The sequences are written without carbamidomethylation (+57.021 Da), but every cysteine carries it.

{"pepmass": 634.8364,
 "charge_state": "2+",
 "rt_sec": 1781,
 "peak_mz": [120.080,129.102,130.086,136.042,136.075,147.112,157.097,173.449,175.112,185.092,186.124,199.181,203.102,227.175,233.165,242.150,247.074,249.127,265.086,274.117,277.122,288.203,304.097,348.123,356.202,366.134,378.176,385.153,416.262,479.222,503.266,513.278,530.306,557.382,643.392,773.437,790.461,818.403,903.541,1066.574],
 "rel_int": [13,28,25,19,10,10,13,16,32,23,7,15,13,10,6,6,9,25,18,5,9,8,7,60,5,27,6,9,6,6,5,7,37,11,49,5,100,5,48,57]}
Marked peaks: y2 +IR 288.20; y3 +Q 416.26; y4 +N 530.31; y5 +I 643.39; y6 +F 790.46; y7 +I 903.54; y8 +M[+31.9898] 1066.57; b2 +TT 203.10; b3 +M[+31.9898] 366.13; b4 +I 479.22; y4-NH3 513.28; y6-NH3 773.44; b2-H2O 185.09; b3-H2O 348.12; internal-QI 242.15; internal-TM[+31.9898]-H2O 247.07; internal-M[+31.9898]I-CO 249.13; internal-TM[+31.9898] 265.09; internal-M[+31.9898]I 277.12; internal-FINQ 503.27; imm F 120.08
Potential peptides: {"TTM[+31.9898]IFINQIR": "90%"}
Mods: dioxidation on M3; Molecular formula: C55H93N15O17S; Error: -1.0 ppm; Matched intensity: 69%; Neutral mass: 1267.658 Da; Order taken from the database: I9-R10

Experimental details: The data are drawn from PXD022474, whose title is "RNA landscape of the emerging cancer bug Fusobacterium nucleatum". The biological source of the sample is Fusobacterium nucleatum subsp. nucleatum ATCC 23726. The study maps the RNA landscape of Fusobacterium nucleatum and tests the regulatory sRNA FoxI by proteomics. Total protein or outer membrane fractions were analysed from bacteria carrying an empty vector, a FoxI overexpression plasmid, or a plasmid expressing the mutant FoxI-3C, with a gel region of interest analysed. Conditions of this sample: strain: ATCC 23726. enzyme=trypsin. Mass spectrometer: Orbitrap Fusion. Fragmentation method: HCD.